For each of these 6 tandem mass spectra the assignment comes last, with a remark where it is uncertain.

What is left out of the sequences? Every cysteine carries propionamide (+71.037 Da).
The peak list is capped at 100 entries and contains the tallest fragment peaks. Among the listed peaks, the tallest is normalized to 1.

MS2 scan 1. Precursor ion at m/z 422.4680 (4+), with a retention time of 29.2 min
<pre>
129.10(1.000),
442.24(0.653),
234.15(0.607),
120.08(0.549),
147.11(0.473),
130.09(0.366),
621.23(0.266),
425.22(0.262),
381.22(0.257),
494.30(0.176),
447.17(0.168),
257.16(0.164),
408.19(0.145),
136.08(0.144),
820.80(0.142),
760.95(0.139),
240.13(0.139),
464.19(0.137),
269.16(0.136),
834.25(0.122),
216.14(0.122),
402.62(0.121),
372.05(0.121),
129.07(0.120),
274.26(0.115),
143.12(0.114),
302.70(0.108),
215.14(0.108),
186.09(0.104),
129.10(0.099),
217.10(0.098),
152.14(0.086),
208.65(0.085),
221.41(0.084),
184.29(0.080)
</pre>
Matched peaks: 120.08 immonium F, 129.10 y1-H2O+, 130.09 y1-NH3+, 147.11 y1+, 186.09 internal QG, 216.14 y2-H2O+, 234.15 y2+, 240.13 b2-NH3+, 257.16 b2+, 269.16 b5-H2O++, 381.22 y3+, 425.22 b4-NH3+, 442.24 b4+, 494.30 y4+
Sequences that fit:
#1 KQQGLEENHELFSK | 0.90
Modifications: none

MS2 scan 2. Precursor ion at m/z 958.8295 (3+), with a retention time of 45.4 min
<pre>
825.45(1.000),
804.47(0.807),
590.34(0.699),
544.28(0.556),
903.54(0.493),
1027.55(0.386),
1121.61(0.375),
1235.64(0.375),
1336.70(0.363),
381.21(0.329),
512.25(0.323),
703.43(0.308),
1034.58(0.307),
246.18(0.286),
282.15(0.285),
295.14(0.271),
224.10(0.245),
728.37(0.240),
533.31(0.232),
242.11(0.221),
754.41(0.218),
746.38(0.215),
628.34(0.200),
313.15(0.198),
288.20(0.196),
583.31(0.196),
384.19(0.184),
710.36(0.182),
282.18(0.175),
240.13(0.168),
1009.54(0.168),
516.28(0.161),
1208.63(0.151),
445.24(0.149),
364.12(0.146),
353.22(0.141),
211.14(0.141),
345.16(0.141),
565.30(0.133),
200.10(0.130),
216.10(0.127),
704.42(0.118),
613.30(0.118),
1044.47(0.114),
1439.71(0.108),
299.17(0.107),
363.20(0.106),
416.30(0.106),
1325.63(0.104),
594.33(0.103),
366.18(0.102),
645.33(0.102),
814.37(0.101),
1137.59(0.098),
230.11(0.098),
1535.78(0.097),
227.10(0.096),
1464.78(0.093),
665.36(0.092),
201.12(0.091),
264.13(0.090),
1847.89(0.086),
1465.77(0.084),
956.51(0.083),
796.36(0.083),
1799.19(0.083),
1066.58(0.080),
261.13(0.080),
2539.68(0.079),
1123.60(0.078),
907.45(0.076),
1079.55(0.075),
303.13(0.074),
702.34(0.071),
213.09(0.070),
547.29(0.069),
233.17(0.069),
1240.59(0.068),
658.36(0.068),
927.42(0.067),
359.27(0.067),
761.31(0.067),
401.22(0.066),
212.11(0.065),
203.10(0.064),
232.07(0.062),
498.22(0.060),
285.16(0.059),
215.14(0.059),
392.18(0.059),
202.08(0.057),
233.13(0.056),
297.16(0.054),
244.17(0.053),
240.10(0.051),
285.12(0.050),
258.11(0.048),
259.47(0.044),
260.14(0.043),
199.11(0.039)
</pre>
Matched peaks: 199.11 internal TP, 200.10 internal AQ, 201.12 internal VT, 202.08 internal NS, 203.10 b2+, 211.14 internal PL, 215.14 internal TL, 216.10 internal TN, 224.10 internal PGS-H2O, 230.11 internal QT, 232.07 internal GC, 233.13 internal YP-CO, 242.11 internal PGS, 246.18 y2+, 261.13 internal YP, 282.15 b3-H2O+, 282.18 internal PLA, 285.12 internal TNS-H2O, 303.13 internal TNS, 313.15 internal APGS, 345.16 internal LGC, 359.27 y3+, 381.21 internal PPSV, 384.19 internal PGSAA, 445.24 internal YPLA, 512.25 internal PGSAAQ, 516.28 y4-NH3+, 533.31 y4+, 544.28 internal PPSVY, 565.30 b6-H2O+, 583.31 b6+, 590.34 y5+, 703.43 y6+, 728.37 b7-H2O+, 746.38 b7+, 804.47 y7+, 903.54 y8+, 956.51 b9+, 1009.54 b10-H2O+, 1027.55 b10+, 1034.58 y9+, 1121.61 y10+, 1137.59 y22-H2O++, 1235.64 y11+, 1336.70 y12+
Sequences that fit:
#1 TTPPSVYPLAPGSAAQTNSMVTLGCLVK | 0.99
Modifications: only the fixed ones

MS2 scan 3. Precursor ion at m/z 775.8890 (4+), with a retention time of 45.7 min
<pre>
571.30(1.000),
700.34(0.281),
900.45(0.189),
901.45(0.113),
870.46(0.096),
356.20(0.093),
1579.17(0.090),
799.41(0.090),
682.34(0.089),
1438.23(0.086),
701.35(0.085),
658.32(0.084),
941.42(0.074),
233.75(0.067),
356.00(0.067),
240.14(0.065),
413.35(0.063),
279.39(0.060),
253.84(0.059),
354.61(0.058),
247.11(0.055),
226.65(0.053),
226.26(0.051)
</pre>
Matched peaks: 571.30 y5+, 658.32 b7+, 700.34 y6+, 799.41 y7+, 870.46 b9+, 900.45 y8+
Sequences that fit:
#1 TASGVNQLVDIYEKYQDLYTVEPNNAR | 0.60

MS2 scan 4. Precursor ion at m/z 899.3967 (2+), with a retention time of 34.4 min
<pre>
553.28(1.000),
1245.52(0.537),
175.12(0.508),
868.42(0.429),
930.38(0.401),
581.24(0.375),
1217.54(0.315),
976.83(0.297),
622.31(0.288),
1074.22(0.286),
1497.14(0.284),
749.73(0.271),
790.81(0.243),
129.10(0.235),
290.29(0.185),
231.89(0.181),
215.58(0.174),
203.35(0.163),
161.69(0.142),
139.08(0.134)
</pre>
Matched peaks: 175.12 y1+, 553.28 y5+, 581.24 b5+, 868.42 y8+, 930.38 b8+, 1217.54 y11+, 1245.52 b11+
Sequences that fit:
#1 HGRDDSFDSLDSFGSR | 0.90
Modifications: none

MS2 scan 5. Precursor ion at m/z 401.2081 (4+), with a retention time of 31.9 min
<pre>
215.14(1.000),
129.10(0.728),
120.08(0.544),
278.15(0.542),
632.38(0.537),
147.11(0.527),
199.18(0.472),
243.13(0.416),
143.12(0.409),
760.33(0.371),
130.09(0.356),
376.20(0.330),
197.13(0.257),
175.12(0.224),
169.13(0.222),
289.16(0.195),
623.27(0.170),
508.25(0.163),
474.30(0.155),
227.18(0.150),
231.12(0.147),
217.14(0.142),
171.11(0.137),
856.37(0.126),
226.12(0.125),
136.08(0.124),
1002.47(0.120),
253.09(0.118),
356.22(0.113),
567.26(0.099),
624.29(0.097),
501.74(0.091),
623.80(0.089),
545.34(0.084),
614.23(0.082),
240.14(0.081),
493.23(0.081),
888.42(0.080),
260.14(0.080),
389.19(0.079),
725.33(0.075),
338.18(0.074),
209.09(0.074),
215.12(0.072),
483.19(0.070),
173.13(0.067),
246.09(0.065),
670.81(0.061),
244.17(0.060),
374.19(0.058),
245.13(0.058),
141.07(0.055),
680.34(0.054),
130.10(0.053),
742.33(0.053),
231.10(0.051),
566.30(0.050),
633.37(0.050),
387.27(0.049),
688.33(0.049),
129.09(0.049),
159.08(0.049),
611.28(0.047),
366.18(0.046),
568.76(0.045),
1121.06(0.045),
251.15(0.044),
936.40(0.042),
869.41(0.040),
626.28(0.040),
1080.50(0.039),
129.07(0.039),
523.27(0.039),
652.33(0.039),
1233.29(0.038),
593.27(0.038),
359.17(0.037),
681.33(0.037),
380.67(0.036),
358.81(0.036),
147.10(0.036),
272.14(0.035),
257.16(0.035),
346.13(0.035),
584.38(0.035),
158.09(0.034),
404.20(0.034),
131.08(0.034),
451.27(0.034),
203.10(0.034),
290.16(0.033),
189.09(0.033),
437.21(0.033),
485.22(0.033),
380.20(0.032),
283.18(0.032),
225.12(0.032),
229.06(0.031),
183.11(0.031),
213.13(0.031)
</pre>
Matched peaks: 129.10 y1-H2O+, 130.09 y1-NH3+, 147.11 y1+, 199.18 a2+, 227.18 b2+, 260.14 y2-H2O+, 278.15 y2+, 346.13 internal DTE, 356.22 b3+, 374.19 internal MNK, 380.20 internal NKH, 380.67 y6++, 389.19 y3-H2O+, 483.19 internal HDTE, 501.74 y8++, 508.25 y4+, 567.26 y9++, 623.27 y5+, 623.80 y10++, 688.33 y11++, 742.33 y6-H2O+, 760.33 y6+, 888.42 y7+, 1002.47 y8+
Sequences that fit:
#1 LLELMNKHDTEMK | 0.99
Modifications: none

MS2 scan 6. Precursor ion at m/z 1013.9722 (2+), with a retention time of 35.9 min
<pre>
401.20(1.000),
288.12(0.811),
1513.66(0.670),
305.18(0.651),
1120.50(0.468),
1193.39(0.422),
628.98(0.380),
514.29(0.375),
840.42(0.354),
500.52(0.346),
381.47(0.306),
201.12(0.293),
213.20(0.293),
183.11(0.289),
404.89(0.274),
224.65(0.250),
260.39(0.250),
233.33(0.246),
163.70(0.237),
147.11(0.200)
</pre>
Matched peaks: 147.11 y1+, 183.11 b2-H2O+, 201.12 b2+, 288.12 internal SEA, 305.18 y3+, 401.20 b4+, 514.29 b5+, 1120.50 y10-NH3+, 1513.66 y13+
Sequences that fit:
#1 ISEAIMNMQENSM[+15.9949]QVSAK | 0.65
#2 ISEAIMNM[+15.9949]QENSMQVSAK | 0.20
These differ only in where the modification sits.

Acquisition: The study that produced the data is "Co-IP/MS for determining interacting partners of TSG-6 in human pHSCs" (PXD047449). Origin (species): Homo sapiens. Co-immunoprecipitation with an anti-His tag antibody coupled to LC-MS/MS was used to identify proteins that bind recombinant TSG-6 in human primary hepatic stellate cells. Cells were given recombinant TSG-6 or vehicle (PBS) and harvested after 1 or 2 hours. Conditions of this sample: material: primary hepatic stellate cells; treatment: vehicle (PBS); time: 1 h; extract: anti-His tag co-immunoprecipitation. Protein cleavage by trypsin. Tandem mass spectra were obtained on Orbitrap Fusion by means of HCD fragmentation.